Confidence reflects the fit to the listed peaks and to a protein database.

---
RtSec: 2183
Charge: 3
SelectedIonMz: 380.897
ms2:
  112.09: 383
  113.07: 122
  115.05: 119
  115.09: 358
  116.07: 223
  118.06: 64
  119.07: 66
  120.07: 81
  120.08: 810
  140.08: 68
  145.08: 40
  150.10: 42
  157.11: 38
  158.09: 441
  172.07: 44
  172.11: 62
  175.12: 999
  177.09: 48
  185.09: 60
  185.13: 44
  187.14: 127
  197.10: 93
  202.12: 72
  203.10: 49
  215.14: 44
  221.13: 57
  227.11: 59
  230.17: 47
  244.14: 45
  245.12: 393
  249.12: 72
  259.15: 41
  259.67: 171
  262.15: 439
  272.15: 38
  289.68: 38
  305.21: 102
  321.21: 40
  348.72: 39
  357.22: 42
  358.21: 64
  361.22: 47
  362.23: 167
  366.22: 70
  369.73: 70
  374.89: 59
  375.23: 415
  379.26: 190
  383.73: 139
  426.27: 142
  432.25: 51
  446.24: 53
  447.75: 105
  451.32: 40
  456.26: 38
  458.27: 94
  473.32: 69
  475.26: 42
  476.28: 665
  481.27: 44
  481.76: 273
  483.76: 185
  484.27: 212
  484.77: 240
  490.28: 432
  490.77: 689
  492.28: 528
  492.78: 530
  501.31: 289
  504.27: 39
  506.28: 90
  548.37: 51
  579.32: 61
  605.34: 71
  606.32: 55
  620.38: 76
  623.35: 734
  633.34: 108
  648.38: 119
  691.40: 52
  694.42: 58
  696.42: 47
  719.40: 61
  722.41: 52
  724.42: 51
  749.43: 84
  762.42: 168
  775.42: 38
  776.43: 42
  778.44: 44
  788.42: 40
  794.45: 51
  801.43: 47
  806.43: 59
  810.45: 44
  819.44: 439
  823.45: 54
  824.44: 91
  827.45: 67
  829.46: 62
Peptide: [TMTpro]-GRFTISR 90%; else [TMTpro]-GRFTLSR 10%
These differ only by I and L, which have the same mass.
Modifications: a TMTpro tag on the N-terminus | Elemental formula: C44[13C]7H86N14[15N]2O13 | Calculated mass: 1139.6736 Da | Intensity explained: 48% | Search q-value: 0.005 | Precursor neutral mass: 1139.669 Da
Assignments under the best match: 112.09 (R-NH3 immonium); 120.08 (F immonium); 157.11 (y1-H2O); 158.09 (y1-NH3); 175.12 (y1); 187.14 (int TI-CO); 215.14 (int TI); 221.13 (int FT-CO); 244.14 (y2-H2O); 245.12 (y2-NH3); 249.12 (int FT); 259.67 (b2^2); 262.15 (y2); 305.21 (whole tag); 357.22 (y3-H2O); 358.21 (y3-NH3); 362.23 (b1); 374.89 (prec-H2O^3); 375.23 (y3); 383.73 (b4^2); 458.27 (y4-H2O); 476.28 (y4); 501.31 (b2-NH3); 605.34 (y5-H2O); 623.35 (y5); 648.38 (b3-NH3); 749.43 (b4-NH3); 762.42 (y6-NH3)

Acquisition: This sample is of Homo sapiens origin. Digestion: trypsin. Acquisition: HCD on Orbitrap Exploris 480.